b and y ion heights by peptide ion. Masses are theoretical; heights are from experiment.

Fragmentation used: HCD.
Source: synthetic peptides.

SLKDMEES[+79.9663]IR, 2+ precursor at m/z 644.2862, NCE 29
#1 175.119[49] [y1]
#2 201.123[41] [b2]
#3 288.203[53] [y2]
#4 329.218[11] [b3]
#5 444.245[34] [b4]
#6 455.201[8] [y3]
#7 544.228[100] [y8(2+)]
#8 575.286[14] [b5]
#9 704.328[10] [b6]
#10 713.287[9] [y5]
#11 844.327[30] [y6]
#12 959.354[70] [y7]
#13 1087.449[36] [y8]

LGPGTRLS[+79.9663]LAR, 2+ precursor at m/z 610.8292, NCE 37
#1 171.113[8] [b2]
#2 175.119[100] [y1]
#3 246.156[13] [y2]
#4 268.166[3] [b3]
#5 359.240[16] [y3]
#6 525.776[5] [y9(2+)]
#7 554.287[3] [y10(2+)]
#8 582.336[11] [b6]

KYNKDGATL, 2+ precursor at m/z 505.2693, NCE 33
#1 132.102[44] [y1]
#2 233.150[98] [y2]
#3 292.166[12] [b2]
#4 325.169[6] [b5(2+)]
#5 406.208[22] [b3]
#6 439.722[28] [b8(2+)]
#7 534.303[20] [b4]
#8 604.330[24] [y6]
#9 706.352[10] [b6]
#10 718.373[78] [y7]
#11 777.389[58] [b7]
#12 878.437[26] [b8]
#13 881.436[100] [y8]

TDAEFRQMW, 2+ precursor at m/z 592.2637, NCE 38
#1 205.097[32] [y1]
#2 217.082[100] [b2]
#3 288.119[19] [b3]
#4 336.138[7] [y2]
#5 417.162[4] [b4]
#6 464.196[2] [y3]
#7 620.297[23] [y4]
#8 720.331[21] [b6]
#9 767.366[83] [y5]
#10 848.390[16] [b7]
#11 896.408[42] [y6]
#12 967.445[79] [y7]
#13 979.430[6] [b8]
#14 1082.472[20] [y8]

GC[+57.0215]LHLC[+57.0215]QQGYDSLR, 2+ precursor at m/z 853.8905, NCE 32
#1 175.119[22] [y1]
#2 218.059[31] [b2]
#3 375.235[41] [y3]
#4 468.202[43] [b4]
#5 490.262[6] [y4]
#6 581.286[22] [b5]
#7 653.325[5] [y5]
#8 688.822[56] [y11(2+)]
#9 710.347[21] [y6]
#10 741.317[5] [b6]
#11 745.364[7] [y12(2+)]
#12 838.405[7] [y7]
#13 966.464[19] [y8]
#14 1126.495[100] [y9]
#15 1239.579[81] [y10]
#16 1376.638[36] [y11]

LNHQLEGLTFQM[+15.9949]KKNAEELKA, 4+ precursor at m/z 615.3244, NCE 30
#1 218.150[27] [y2]
#2 228.134[10] [b2]
#3 247.130[3] [b4(2+)]
#4 331.234[15] [y3]
#5 365.193[15] [b3]
#6 368.193[8] [b6(2+)]
#7 396.704[12] [b7(2+)]
#8 453.246[13] [b8(2+)]
#9 460.277[4] [y4]
#10 484.922[15] [y12(3+)]
#11 493.252[26] [b4]
#12 503.769[12] [b9(2+)]
#13 518.605[33] [y13(3+)]
#14 556.299[14] [y14(3+)]
#15 575.306[19] [y15(3+)]
#16 577.304[6] [b10(2+)]
#17 589.319[28] [y5]
#18 600.314[17] [b15(3+)]
#19 606.336[34] [b5]
#20 618.321[12] [y16(3+)]
#21 653.345[24] [y11(2+)]
#22 660.356[11] [y6]
#23 710.021[7] [b18(3+)]
#24 726.879[64] [y12(2+)]
#25 735.378[21] [b6]
#26 744.388[22] [y19(3+)]
#27 747.716[10] [b19(3+)]
#28 774.399[15] [y7]
#29 777.403[100] [y13(2+)]
#30 778.898[17] [b13(2+)]
#31 782.402[14] [y20(3+)]
#32 792.400[66] [b7]
#33 862.456[41] [y15(2+)]
#34 905.484[21] [b8]
#35 1006.532[7] [b9]

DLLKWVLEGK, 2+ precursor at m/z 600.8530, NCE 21
#1 147.113[7] [y1]
#2 204.134[100] [y2]
#3 229.118[28] [b2]
#4 333.177[25] [y3]
#5 342.202[32] [b3]
#6 446.261[13] [y4]
#7 470.297[10] [b4]
#8 486.797[63] [y8(2+)]
#9 543.340[74] [y9(2+)]
#10 545.329[9] [y5]
#11 656.377[13] [b5]
#12 731.409[73] [y6]
#13 755.445[12] [b6]
#14 859.504[37] [y7]
#15 868.529[12] [b7]
#16 972.588[10] [y8]
#17 997.572[82] [b8]

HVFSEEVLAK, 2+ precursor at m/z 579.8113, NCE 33
#1 147.113[27] [y1]
#2 218.150[34] [y2]
#3 237.135[100] [b2]
#4 331.234[24] [y3]
#5 365.164[3] [b6(2+)]
#6 384.203[7] [b3]
#7 414.698[3] [b7(2+)]
#8 430.302[11] [y4]
#9 471.235[3] [b4]
#10 559.345[5] [y5]
#11 600.278[6] [b5]
#12 688.388[3] [y6]
#13 729.320[35] [b6]
#14 775.420[15] [y7]
#15 828.389[37] [b7]
#16 922.488[92] [y8]
#17 941.473[11] [b8]
#18 1012.510[5] [b9]
#19 1021.556[24] [y9]

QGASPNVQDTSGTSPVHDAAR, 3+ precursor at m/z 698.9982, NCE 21
#1 257.124[17] [b3]
#2 344.156[17] [b4]
#3 599.794[8] [y12(2+)]
#4 657.308[17] [y13(2+)]
#5 721.337[58] [y14(2+)]
#6 765.400[8] [y7]
#7 770.871[17] [y15(2+)]
#8 827.893[8] [y16(2+)]
#9 876.419[100] [y17(2+)]
#10 919.935[25] [y18(2+)]
#11 955.454[8] [y19(2+)]